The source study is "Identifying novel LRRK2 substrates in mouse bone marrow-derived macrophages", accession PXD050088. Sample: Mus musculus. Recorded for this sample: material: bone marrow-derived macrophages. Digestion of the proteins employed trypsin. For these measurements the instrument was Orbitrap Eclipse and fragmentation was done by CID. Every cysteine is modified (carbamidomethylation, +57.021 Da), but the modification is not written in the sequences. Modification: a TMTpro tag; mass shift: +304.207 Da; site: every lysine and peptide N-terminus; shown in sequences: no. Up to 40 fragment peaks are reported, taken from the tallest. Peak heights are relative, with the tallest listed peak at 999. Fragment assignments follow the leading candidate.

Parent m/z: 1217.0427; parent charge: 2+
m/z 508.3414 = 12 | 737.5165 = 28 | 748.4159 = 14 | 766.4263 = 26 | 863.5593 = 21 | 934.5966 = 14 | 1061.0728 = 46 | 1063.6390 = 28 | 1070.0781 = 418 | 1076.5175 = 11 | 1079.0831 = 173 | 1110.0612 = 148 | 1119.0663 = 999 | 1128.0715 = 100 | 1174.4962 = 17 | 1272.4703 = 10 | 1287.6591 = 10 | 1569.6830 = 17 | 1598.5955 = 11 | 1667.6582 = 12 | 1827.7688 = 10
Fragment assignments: {"508.3414": "y2 +GK", "766.4263": "y4 +EE", "1272.4703": "y8", "737.5165": "b1 +K", "1667.6582": "b9", "748.4159": "y4-H2O", "1174.4962": "y8-H3PO4", "1598.5955": "y12-H3PO4", "863.5593": "b3-H3PO4", "934.5966": "b4-H3PO4", "1063.6390": "b5-H3PO4", "1287.6591": "b7-H3PO4", "1569.6830": "b9-H3PO4", "1827.7688": "b11-H3PO4"}
Peptide call: KGS[Phospho]AEGS[Phospho]S[Phospho]DEEGK, 85%
Monoisotopic mass: 2432.0732 Da | Mass error: -1.0 ppm | Explained intensity: 11% | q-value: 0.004